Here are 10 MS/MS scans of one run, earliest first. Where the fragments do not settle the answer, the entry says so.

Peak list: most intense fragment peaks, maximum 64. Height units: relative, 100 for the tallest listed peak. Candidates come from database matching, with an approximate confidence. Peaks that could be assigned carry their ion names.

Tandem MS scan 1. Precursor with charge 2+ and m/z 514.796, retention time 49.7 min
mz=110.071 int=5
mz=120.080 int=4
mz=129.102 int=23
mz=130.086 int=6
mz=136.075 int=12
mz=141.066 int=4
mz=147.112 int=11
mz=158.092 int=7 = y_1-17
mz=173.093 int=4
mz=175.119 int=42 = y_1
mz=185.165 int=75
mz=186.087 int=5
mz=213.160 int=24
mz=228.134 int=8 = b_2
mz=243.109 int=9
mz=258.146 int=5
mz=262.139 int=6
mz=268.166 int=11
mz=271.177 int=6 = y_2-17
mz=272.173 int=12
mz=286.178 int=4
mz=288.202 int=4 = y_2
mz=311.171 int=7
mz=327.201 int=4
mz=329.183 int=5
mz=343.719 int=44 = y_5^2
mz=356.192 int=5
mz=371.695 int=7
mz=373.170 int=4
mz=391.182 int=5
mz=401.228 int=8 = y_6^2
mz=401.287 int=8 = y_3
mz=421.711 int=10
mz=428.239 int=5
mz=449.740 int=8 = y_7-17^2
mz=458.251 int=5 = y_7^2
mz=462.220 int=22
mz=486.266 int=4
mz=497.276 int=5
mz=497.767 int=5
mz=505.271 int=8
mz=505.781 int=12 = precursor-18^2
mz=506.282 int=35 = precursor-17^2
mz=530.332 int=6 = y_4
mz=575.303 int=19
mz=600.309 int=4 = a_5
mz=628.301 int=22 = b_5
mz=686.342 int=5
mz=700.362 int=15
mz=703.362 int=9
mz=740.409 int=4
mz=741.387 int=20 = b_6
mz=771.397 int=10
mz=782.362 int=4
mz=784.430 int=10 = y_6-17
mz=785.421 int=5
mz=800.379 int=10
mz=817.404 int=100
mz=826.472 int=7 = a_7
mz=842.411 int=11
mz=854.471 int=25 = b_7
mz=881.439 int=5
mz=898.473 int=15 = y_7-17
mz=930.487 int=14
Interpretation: INDREILR, secure
Modifications: none; Organism: Enterocloster hominis; Neutral mass: 1027.577 Da

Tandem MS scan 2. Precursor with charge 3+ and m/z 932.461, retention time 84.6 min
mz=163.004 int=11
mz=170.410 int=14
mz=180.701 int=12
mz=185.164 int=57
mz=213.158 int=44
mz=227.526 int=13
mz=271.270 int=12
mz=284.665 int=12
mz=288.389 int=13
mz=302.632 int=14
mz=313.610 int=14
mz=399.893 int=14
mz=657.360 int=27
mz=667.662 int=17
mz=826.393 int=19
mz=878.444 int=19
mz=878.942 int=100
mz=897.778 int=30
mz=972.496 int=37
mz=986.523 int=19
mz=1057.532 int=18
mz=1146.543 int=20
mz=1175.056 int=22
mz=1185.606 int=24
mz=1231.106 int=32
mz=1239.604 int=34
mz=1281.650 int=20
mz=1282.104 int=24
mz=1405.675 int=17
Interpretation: unidentified
Neutral mass: 2794.361 Da

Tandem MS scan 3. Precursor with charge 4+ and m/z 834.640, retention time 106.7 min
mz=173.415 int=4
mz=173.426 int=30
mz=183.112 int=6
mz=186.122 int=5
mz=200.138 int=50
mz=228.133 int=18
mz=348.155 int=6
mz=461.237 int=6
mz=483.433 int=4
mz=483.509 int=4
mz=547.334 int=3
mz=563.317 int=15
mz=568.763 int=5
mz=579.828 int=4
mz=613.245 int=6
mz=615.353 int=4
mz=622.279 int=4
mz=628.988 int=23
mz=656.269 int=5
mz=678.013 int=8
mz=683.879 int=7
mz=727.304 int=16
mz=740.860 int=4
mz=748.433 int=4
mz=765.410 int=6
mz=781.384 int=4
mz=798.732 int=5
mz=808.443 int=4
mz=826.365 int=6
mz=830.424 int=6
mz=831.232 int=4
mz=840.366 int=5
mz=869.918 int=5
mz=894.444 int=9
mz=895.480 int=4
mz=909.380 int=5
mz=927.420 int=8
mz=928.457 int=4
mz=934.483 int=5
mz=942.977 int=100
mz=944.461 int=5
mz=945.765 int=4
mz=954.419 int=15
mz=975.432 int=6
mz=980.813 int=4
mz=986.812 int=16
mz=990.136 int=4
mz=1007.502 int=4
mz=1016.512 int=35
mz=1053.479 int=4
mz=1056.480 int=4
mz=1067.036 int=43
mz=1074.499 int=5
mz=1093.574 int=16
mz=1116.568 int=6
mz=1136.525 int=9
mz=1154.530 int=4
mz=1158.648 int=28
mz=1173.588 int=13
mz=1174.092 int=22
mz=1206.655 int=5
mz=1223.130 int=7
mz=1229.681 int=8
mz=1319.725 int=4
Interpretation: unknown
Neutral mass: 3334.531 Da

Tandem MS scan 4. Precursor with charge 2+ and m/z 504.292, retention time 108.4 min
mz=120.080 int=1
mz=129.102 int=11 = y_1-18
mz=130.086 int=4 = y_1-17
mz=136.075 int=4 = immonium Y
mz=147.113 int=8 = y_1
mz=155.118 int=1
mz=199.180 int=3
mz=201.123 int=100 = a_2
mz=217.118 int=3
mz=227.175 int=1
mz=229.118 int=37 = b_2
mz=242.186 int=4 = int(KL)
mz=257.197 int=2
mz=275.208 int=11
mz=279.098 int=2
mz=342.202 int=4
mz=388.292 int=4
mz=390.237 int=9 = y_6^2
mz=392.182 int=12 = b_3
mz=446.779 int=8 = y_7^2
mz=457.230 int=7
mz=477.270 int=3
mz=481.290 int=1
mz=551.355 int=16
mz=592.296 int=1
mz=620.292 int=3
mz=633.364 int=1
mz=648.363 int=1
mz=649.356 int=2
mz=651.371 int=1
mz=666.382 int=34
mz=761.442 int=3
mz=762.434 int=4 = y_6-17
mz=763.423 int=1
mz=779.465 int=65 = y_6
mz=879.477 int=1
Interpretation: DIYEKLVK, uncertain
Neutral mass: 1006.569 Da

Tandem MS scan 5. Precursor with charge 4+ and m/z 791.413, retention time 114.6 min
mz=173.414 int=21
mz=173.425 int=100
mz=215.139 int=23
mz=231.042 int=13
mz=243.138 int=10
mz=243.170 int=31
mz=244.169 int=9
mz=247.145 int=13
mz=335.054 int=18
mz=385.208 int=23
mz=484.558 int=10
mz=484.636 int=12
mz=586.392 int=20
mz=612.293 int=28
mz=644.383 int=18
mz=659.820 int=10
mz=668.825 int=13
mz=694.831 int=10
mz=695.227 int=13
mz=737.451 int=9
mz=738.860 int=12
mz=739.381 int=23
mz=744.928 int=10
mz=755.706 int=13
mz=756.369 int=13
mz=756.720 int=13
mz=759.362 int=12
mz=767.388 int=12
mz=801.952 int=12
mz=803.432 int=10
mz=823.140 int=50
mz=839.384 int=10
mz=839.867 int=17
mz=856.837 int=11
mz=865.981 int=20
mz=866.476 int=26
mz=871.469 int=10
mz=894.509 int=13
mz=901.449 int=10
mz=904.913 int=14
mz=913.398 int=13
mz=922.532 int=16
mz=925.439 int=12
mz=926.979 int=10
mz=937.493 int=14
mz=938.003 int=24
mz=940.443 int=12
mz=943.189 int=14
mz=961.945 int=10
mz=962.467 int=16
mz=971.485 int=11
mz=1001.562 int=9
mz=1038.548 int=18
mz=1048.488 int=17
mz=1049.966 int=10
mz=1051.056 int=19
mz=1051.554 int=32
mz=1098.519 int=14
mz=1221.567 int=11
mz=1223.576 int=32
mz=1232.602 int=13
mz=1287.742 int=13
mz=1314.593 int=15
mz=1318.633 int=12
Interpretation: not identified
Neutral mass: 3161.623 Da

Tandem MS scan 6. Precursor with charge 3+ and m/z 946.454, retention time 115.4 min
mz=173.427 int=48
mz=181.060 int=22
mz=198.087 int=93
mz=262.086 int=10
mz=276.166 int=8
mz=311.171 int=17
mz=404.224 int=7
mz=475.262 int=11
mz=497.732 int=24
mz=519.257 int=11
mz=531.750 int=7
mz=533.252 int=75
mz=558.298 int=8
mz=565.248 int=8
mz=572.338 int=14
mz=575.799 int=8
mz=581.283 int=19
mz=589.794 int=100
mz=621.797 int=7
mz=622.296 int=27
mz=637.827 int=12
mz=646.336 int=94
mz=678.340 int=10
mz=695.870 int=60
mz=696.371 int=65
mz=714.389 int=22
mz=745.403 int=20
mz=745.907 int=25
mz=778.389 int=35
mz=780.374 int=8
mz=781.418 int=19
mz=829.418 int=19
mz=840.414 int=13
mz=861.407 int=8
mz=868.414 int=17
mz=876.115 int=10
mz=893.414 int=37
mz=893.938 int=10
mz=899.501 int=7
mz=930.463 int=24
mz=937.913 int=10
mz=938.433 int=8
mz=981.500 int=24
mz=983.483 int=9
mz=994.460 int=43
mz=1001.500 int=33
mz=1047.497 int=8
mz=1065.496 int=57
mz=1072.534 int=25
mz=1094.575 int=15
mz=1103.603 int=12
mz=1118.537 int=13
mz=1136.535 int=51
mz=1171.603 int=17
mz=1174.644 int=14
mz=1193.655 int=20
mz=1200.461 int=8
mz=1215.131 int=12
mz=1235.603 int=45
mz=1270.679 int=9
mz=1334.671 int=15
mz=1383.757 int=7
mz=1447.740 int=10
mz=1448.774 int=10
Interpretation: no reliable match
Neutral mass: 2836.340 Da

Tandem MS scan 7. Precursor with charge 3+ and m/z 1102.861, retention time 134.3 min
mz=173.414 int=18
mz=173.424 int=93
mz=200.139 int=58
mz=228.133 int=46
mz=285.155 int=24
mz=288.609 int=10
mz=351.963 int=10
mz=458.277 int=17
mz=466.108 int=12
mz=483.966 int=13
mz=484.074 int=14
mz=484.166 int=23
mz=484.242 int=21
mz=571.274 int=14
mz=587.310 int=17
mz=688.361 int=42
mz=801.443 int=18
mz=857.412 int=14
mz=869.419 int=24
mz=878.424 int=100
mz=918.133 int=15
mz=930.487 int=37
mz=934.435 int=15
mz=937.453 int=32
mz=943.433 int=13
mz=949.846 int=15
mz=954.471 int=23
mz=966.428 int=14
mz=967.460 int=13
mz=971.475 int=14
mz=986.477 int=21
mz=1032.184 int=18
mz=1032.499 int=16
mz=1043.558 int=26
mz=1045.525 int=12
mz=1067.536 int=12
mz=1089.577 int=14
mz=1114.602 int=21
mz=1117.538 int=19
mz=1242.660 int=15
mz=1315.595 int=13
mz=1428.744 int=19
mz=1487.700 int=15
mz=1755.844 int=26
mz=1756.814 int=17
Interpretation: not identified
Neutral mass: 3305.561 Da

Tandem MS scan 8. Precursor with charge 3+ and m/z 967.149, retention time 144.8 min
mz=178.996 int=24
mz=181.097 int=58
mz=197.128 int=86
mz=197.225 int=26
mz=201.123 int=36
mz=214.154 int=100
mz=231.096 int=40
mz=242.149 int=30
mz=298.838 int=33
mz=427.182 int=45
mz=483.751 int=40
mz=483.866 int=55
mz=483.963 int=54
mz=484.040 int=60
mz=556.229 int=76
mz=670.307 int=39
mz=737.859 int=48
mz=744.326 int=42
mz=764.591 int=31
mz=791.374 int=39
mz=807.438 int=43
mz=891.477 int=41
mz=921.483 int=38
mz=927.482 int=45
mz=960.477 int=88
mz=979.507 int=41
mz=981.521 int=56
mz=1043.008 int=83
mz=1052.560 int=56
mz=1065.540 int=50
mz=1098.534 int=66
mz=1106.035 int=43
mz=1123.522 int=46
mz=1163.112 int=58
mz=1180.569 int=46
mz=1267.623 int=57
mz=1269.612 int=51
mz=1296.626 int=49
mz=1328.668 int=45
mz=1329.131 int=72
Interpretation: unidentified
Neutral mass: 2898.425 Da

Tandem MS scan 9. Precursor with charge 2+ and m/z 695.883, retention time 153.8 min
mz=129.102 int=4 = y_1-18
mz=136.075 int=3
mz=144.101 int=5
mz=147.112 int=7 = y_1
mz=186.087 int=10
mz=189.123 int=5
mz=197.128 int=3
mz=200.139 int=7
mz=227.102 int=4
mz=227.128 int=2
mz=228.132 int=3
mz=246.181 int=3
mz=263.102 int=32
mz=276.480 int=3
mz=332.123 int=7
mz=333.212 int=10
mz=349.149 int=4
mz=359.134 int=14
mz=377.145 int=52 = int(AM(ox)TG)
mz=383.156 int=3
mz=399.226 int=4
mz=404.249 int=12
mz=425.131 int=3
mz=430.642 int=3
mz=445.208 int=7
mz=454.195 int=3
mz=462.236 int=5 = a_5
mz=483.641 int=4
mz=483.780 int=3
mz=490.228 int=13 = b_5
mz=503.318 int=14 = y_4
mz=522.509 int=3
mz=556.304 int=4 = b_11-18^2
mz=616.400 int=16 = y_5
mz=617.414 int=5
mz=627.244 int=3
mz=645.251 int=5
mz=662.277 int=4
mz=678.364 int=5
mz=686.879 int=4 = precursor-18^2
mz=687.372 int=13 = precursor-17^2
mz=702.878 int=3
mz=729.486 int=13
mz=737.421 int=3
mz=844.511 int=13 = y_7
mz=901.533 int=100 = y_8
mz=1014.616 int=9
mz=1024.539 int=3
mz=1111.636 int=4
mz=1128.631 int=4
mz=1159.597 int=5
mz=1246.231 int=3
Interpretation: GLAM(ox)TGLDLLKDK, outside chance; or GLAM(ox)TGDLLLKDK, outside chance
Neutral mass: 1389.751 Da

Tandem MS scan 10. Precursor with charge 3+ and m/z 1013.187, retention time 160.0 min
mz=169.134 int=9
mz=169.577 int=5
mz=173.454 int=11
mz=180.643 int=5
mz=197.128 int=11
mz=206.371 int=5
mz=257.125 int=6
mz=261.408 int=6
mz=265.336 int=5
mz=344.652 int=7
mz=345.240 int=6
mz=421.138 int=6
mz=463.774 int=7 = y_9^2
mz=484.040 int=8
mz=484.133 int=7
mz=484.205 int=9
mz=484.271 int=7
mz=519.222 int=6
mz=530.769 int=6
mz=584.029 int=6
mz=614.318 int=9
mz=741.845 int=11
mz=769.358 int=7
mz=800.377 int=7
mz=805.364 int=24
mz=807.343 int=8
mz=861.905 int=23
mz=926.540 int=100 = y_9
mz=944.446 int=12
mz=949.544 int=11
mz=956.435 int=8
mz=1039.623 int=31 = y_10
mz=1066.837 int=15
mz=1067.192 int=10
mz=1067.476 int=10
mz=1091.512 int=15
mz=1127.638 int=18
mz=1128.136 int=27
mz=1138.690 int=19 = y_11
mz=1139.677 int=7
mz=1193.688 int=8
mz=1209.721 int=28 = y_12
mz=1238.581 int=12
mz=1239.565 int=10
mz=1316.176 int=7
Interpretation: (ac)-M(ox)IFGNVSNEFFDQQIAVLPAALQSAIR, uncertain
Neutral mass: 3036.539 Da

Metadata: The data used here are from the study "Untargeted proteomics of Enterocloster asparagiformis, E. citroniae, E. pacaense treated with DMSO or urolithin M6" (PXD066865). Experimental condition: material: cell lysate; treatment: vehicle (DMSO); time: 4 h. The digest was prepared with trypsin. Measurements were performed with Orbitrap Fusion as the instrument.